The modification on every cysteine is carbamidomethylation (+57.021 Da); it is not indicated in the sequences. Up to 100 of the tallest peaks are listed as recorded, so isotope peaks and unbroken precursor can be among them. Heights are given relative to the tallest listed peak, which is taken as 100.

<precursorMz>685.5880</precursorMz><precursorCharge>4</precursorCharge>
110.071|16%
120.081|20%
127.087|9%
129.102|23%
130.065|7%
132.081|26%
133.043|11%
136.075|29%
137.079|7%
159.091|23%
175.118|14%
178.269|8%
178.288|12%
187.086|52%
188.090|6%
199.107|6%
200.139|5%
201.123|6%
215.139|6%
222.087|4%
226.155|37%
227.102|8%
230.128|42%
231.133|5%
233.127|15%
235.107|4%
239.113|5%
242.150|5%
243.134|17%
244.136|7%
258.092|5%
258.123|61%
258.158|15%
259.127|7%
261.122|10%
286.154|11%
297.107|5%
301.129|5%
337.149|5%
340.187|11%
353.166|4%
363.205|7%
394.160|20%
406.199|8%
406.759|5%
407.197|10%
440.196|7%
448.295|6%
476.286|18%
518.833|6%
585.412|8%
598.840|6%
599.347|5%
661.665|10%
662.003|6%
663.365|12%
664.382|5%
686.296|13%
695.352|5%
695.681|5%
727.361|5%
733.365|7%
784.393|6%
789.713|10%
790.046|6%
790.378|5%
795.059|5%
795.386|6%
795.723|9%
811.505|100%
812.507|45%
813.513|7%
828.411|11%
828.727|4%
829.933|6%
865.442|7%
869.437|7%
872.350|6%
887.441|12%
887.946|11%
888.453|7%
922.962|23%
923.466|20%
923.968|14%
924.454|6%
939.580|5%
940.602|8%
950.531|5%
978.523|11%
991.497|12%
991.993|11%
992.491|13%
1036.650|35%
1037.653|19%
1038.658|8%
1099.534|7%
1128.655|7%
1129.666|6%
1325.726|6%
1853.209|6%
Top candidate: AWVWNTHADFADECPKPELLAIR (very strong, 99%)
PTMs: only the fixed ones; Theoretical neutral mass: 2738.3275 Da; Precursor mass error: -1.7 ppm; Matched intensity: 50%; Organism: Homo sapiens; Observed mass: 2738.323 Da; Order not fixed by the main ion series: A1-W2, W4-T6, F10-D12, P15-K16, P17-E18, L19-I22
Ions assigned:
110.071 → imm(H)
120.081 → imm(F)
133.043 → imm(C(cam))
159.091 → imm(W)
175.118 → y1
230.128 → a2
231.133 → a2 isotope
258.123 → b2
259.127 → b2 isotope
340.187 → int. PEL
518.833 → y9(2+)
585.412 → y5
598.840 → y10(2+)
599.347 → y10(2+) isotope
663.365 → y11(2+)
795.059 → y20(3+)
795.386 → y20(3+) isotope
795.723 → y20(3+) 2nd isotope
811.505 → y7
812.507 → y7 isotope
813.513 → y7 2nd isotope
829.933 → y14(2+)
887.441 → y15(2+)
887.946 → y15(2+) isotope
888.453 → y15(2+) 2nd isotope
922.962 → y16(2+)
923.466 → y16(2+) isotope
923.968 → y16(2+) 2nd isotope
991.497 → y17(2+)
991.993 → y17(2+) isotope
992.491 → y17(2+) 2nd isotope
1036.650 → y9
1037.653 → y9 isotope
1038.658 → y9 2nd isotope
1325.726 → y11

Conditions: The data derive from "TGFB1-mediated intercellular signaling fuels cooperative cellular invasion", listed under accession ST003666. The sample material stems from Homo sapiens. Experimental condition: material: conditioned medium; strain: follower subpopulation. Enzymatic digestion was performed using trypsin. The fragmentation method was HCD, and the measurements were made on Thermo Orbitrap Fusion Lumos Tribrid.